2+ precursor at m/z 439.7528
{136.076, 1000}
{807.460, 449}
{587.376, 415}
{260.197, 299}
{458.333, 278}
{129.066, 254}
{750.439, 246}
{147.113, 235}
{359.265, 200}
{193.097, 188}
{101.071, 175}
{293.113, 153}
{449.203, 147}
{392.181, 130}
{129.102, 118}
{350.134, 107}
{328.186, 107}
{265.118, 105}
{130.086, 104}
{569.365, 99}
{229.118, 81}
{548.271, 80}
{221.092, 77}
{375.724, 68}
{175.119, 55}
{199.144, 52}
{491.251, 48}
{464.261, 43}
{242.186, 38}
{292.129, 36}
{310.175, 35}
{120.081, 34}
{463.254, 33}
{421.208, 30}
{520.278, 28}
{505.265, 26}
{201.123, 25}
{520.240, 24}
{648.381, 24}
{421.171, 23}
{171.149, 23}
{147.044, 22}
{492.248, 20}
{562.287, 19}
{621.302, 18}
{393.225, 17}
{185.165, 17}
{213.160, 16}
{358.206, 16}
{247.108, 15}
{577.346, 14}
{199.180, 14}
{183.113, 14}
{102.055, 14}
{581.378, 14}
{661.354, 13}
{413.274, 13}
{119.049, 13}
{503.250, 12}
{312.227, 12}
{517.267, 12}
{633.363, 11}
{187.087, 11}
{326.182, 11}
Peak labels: {"147.113": "y1 +K", "260.197": "y2 +L", "359.265": "y3 +V", "458.333": "y4 +V", "587.376": "y5 +E", "750.439": "y6 +Y", "375.724": "y6^2+", "807.460": "y7 +G", "129.066": "b2 +AG", "292.129": "b3 +Y", "421.171": "b4 +E", "520.240": "b5 +V", "129.102": "y1-H2O", "130.086": "y1-NH3", "242.186": "y2-H2O", "569.365": "y5-H2O", "101.071": "a2", "492.248": "a5", "171.149": "internal VV-CO", "185.165": "internal VL-CO", "193.097": "internal GY-CO", "199.144": "internal VV", "201.123": "internal EV-CO", "213.160": "internal VL", "221.092": "internal GY", "229.118": "internal EV", "265.118": "internal YE-CO", "293.113": "internal YE", "310.175": "internal EVV-H2O", "312.227": "internal VVL", "328.186": "internal EVV", "350.134": "internal GYE", "392.181": "internal YEV", "449.203": "internal GYEV", "491.251": "internal YEVV", "102.055": "imm E", "136.076": "imm Y"}
Proposed peptide: AGYEVVLK
How sure: 99%
PTMs: none
Monoisotopic mass: 877.4909 Da
Error: +0.1 ppm
Intensity explained: 90%
Backbone bonds with an ion: 7 of 7
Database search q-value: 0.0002
Organism: Mycobacterium tuberculosis
Neutral mass: 877.491 Da
Residues the ladder does not order: none

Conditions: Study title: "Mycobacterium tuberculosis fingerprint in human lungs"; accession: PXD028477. Species listed for the study: Homo sapiens and Mycobacterium tuberculosis H37Rv. Sample conditions: material: exhaled breath condensate; extract: total protein, trypsin digest. The protease used was trypsin. Instrument = Q Exactive HF-X.